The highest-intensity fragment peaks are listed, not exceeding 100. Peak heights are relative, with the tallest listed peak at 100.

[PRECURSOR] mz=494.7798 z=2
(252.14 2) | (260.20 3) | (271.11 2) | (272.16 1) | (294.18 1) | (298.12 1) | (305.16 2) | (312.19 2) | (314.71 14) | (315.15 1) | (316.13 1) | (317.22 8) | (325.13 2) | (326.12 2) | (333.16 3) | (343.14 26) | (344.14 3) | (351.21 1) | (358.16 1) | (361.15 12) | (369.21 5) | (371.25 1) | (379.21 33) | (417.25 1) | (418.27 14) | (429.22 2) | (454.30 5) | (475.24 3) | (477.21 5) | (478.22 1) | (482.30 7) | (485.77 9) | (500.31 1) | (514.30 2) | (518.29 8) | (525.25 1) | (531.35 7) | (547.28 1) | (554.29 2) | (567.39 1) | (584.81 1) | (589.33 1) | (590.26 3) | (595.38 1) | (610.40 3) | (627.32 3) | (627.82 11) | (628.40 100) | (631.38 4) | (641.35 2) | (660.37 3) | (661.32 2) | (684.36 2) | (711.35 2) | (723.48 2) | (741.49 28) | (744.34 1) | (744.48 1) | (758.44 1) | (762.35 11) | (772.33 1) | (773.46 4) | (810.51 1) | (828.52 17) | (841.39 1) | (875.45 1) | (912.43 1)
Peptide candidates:
#1 C[+57.0215]SLPLTGLK: near certain
PTMs: carbamidomethylation on C1; Chemical formula: C43H77N11O13S; Calculated monoisotopic mass: 987.5423 Da; Precursor mass error: +2.8 ppm; Intensity explained: 65%; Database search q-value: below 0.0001; Species: Myxococcus xanthus
Fragment matches:
* 260.20 = y2
* 317.22 = y3
* 418.27 = y4
* 531.35 = y5
* 628.40 = y6
* 314.71 = y6^2+
* 741.49 = y7
* 371.25 = y7^2+
* 828.52 = y8
* 361.15 = b3
* 610.40 = y6-18
* 723.48 = y7-18
* 810.51 = y8-18
* 343.14 = b3-18
* 711.35 = b7-18
* 333.16 = a3
* 485.77 = p-18^2+
* 272.16 = LTG internal
* 294.18 = PLT-18 internal
* 312.19 = PLT internal
* 369.21 = PLTG internal
* 482.30 = PLTGL internal
Looks chimeric with: EDLLTLER/2 at m/z 494.77, with b3 358.16, y3 417.25, y4 518.29, y5 631.38

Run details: Organism: Myxococcus xanthus DK 1622. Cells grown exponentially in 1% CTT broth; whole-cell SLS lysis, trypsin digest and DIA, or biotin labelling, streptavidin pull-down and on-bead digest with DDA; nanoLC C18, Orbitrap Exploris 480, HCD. Experimental condition: strain: DK1622 background; material: cells. Proteolysis: trypsin. How were the spectra acquired? On Orbitrap Exploris 480, using HCD.